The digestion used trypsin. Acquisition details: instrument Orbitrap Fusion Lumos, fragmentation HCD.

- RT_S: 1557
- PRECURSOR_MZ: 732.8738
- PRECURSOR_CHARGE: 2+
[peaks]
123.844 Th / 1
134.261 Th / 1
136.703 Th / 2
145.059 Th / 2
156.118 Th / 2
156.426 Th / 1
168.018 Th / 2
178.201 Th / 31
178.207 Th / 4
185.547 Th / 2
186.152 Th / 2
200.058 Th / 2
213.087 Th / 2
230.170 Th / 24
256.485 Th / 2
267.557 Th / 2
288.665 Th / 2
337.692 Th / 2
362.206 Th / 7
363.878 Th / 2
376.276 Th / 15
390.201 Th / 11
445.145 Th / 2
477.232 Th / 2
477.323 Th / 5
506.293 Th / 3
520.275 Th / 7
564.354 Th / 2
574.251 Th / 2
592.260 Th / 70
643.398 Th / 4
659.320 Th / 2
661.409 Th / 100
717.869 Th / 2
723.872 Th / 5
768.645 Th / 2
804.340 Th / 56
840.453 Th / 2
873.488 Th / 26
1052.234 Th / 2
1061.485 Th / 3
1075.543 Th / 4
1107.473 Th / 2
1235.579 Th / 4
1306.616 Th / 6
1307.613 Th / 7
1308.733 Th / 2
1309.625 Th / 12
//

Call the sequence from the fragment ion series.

The precursor's neutral mass is 1463.733 Da, given m/z 732.8738 and charge 2+.

y series, read from the C-terminus, beginning at water plus a proton (19.018):
y1 376.276: +357.258 = K(+229.16)
y2 477.323: +101.047 = T
y3 564.354: +87.031 = S
y4 661.409: +97.055 = P
y6 873.488: +212.079 = possibly D + P (order not shown)
y8 1075.543: +202.055 = possibly D + S (order not shown)
From the last y ion to the intact peptide (MH+): 389.20 = C(+57.02) with the terminal +229.16

Series: b; read from: N-terminus; start: a proton (1.007):
b1 390.201: +389.194 = C(+57.02) with the terminal +229.16
b2 477.232: +87.031 = S
b3 592.260: +115.028 = D
b5 804.340: +212.080 = possibly D + P (order not shown)

The steps fix [+229.1629]-C[+57.0215]SD[gap 212.080]PSTK[+229.1629], where a mass stands for residues that they leave open.

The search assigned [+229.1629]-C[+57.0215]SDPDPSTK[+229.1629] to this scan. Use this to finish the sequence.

The gap of 212.080 is PD, calculated 212.080.
Peptide mass: 1463.733 Da (calculated).

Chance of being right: 0.99
What each peak is:
661.409 → y4
592.260 → b3
804.340 → b5
873.488 → y6
230.170 → intact tag
376.276 → y1
390.201 → b1
362.206 → a1
723.872 → precursor-H2O^2+
477.323 → y2
643.398 → y4-H2O
1075.543 → y8
477.232 → b2
564.354 → y3
574.251 → b3-H2O
213.087 → int(DP)